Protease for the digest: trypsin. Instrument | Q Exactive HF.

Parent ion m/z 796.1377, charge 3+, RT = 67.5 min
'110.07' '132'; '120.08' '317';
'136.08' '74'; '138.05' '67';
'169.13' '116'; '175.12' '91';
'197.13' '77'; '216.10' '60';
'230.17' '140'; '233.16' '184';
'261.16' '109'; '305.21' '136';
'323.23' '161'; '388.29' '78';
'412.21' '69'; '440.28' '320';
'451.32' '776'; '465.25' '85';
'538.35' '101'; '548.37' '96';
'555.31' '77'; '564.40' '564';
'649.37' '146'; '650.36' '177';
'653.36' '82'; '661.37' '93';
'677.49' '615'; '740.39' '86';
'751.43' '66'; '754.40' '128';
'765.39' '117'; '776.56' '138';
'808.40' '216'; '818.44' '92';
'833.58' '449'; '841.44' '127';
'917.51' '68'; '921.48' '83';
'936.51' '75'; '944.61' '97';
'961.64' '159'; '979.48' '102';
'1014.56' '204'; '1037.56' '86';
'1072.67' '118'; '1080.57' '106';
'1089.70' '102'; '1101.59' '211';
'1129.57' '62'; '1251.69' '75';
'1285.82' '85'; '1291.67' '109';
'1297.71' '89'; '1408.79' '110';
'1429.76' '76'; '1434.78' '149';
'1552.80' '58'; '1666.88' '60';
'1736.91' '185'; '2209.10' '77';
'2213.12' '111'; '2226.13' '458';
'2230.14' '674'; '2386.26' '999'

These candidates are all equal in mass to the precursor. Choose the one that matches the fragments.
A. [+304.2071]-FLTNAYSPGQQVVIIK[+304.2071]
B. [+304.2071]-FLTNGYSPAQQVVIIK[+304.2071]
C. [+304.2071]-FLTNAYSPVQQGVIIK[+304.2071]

Answer: C
Matched b and y ions: 7 for A, 4 for B and 11 for C.

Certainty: high, 99%
Annotated peaks:
120.08 immonium F
136.08 immonium Y
305.21 tag ion
451.32 y1
564.40 y2
677.49 y3
776.56 y4
833.58 y5
944.61 y6-NH3
961.64 y6
1014.56 b6
1072.67 y7-NH3
1089.70 y7
1101.59 b7
1285.82 y9
1297.71 b9